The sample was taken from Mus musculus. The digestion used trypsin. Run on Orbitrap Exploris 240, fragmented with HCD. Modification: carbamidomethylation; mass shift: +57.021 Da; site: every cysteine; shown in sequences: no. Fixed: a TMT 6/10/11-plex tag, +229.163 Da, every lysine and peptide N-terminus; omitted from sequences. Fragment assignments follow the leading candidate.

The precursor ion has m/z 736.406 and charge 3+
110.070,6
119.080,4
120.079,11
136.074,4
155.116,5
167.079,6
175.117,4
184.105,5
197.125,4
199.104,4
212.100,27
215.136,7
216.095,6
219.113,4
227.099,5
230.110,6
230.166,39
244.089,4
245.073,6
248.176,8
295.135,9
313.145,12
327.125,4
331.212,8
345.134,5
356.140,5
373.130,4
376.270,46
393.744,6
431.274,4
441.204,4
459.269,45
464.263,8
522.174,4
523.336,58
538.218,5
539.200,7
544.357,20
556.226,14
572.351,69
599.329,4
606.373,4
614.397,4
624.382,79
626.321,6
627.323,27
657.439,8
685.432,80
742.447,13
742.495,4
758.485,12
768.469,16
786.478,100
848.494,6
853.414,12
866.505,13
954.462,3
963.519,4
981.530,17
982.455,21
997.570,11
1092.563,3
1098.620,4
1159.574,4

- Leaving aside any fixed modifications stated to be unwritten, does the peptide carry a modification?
  None.

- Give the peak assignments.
  y1 at 376.270, y2 at 523.336, y3 at 624.382, y5 at 866.505, y6 at 981.530, b1 at 331.212, b2 at 459.269, b3 at 572.351, b4 at 685.432, b5 at 786.478, b7 at 997.570, b8 at 1098.620, y3-H2O at 606.373, y5-H2O at 848.494, y6-H2O at 963.519, y7-NH3 at 1092.563, b5-H2O at 768.469, a2 at 431.274, a3 at 544.357, a4 at 657.439, a5 at 758.485, internal-PN-CO at 184.105, internal-LT-H2O at 197.125, internal-TP at 199.104, internal-PN at 212.100, internal-LT at 215.136, internal-NT at 216.095, internal-TQ at 230.110, internal-QD at 244.089, internal-DE at 245.073, internal-TPN-H2O at 295.135, internal-TPN at 313.145, internal-TQD-H2O at 327.125, internal-TQD at 345.134, internal-QDE at 373.130, internal-PNTQ at 441.204, internal-PNTQD at 556.226, imm. F at 120.079, tag ion at 230.166

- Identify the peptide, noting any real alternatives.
  TQILTPNTQDELTFK (confident, 99%)

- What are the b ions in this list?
  b1, b2, b3, b4, b5, b7 and b8.

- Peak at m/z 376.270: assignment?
  That's y1 at m/z 376.270, in other words the last residue (K), charge 1+.